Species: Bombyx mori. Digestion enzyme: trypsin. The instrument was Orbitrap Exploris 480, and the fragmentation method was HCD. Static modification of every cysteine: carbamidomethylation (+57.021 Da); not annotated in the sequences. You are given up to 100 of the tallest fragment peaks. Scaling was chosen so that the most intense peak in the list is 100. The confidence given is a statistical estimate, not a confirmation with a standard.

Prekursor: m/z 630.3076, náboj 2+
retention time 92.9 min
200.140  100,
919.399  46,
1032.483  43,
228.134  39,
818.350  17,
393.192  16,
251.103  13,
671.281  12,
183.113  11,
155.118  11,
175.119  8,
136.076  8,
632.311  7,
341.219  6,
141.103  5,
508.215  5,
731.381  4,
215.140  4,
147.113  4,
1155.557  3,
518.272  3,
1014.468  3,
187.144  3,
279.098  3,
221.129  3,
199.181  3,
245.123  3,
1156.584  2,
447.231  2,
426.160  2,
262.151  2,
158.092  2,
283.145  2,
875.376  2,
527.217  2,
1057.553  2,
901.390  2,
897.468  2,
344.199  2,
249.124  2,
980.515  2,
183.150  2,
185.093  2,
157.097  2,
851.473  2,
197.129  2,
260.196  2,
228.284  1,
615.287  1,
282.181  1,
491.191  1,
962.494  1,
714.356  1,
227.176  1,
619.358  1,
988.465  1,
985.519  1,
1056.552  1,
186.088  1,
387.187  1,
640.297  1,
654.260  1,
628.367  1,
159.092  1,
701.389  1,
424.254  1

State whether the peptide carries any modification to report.
No modification to report.

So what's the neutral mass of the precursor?
With 1.00728 as the proton mass, (m/z − 1.00728) × 2 = 1258.601 Da.

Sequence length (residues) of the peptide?
10 amino acid residues.

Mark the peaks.
  136.076 immonium Y
  158.092 y(1)-NH3
  175.119 y(1)
  187.144 int. IT-CO
  197.129 int. IT-H2O
  199.181 int. II-CO
  200.140 a(2)
  215.140 int. IT
  221.129 int. TF-CO
  227.176 int. II
  228.134 b(2)
  245.123 y(2)-NH3
  249.124 int. TF
  251.103 int. YD-CO
  262.151 y(2)
  279.098 int. YD
  341.219 b(3)
  393.192 y(3)
  424.254 b(4)-H2O
  491.191 y(4)-NH3
  508.215 y(4)
  527.217 int. TFYD
  654.260 y(5)-NH3
  671.281 y(5)
  818.350 y(6)
  901.390 y(7)-H2O
  919.399 y(7)
  1014.468 y(8)-H2O
  1032.483 y(8)

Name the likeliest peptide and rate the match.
{"NIITFYDMSR": "99%"}
Probably co-isolated: GDITKLEIDAVVNAANSR, 3+, precursor 629.33. Ions: b(4) 387.187, y(4) 447.231, y(5) 518.272, b(6) 628.367, y(6) 632.311, y(7) 731.381, b(9) 985.519, b(10) 1056.552